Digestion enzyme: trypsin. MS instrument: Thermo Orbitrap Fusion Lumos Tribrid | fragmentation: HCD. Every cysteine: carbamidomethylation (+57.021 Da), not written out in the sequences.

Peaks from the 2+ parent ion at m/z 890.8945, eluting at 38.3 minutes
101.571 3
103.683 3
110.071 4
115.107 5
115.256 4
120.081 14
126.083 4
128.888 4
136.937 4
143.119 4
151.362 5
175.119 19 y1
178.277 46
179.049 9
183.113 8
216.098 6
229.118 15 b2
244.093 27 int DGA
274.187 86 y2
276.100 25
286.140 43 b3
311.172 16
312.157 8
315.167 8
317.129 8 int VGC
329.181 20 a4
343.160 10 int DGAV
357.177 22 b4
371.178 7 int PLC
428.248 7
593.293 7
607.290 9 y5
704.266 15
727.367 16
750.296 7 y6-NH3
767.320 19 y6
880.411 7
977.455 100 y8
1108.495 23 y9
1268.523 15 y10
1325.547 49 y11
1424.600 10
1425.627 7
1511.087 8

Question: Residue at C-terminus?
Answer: Residue: arginine (R).

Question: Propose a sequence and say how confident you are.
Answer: LDGAVGCMPLCSMDVR
How sure: 0.99

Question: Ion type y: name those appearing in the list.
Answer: y1, y2, y5, y6, y8, y9, y10 and y11.